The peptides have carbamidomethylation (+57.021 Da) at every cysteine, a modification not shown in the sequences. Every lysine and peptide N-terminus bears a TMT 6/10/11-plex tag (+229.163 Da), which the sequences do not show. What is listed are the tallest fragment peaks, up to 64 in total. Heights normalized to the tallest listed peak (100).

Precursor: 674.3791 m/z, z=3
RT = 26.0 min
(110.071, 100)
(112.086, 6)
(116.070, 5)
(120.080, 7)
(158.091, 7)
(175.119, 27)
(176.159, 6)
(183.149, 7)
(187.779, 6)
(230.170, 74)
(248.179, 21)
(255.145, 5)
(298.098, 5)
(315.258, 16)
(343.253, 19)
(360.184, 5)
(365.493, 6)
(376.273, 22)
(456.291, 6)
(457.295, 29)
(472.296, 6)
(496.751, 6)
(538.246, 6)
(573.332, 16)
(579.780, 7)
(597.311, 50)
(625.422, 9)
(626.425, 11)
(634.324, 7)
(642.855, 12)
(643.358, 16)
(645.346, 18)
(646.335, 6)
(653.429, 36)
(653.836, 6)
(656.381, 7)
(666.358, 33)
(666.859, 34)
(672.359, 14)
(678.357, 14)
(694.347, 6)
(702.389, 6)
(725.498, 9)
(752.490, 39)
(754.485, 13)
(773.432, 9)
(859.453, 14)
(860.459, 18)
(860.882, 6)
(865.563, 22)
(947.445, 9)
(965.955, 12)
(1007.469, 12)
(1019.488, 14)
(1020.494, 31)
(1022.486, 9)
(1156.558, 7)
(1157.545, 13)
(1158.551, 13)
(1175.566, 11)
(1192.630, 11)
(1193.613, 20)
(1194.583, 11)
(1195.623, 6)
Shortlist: {"LGGPVVLHCSAQPVTTR": "99%"}
Modified residues: only the fixed ones
Elemental formula: C85[13C]4H150N25[15N]O25S
Monoisotopic mass: 2020.1091 Da
Bonds covered: 10 of 16
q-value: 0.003
Protein match: Cell adhesion molecule-related/down-regulated by oncogenes (CDON, Q4KMG0)
Position in protein: 42-58
Protein's organism: Homo sapiens
Measured neutral mass: 2020.115 Da
Order taken from the database: P4-V5, S10-Q12, V14-T16
Peak annotations: y1 (175.119), y5 (573.332), y8 (859.453), y9 (1019.488), y10 (1156.558), b1 (343.253), b3 (457.295), b5 (653.429), b6 (752.490), b7 (865.563), b13++ (773.432), y1-NH3 (158.091), y3-NH3 (360.184), a1 (315.258), a5 (625.422), immonium H (110.071), immonium R-NH3 (112.086), intact tag (230.170)

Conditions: The sample was obtained from Homo sapiens. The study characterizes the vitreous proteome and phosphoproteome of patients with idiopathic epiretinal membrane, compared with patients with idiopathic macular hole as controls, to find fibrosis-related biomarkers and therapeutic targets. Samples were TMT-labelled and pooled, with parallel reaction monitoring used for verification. Sample details: material: vitreous humor. Protein digestion was performed with trypsin. Fragmentation: HCD; instrument: Orbitrap Exploris 480.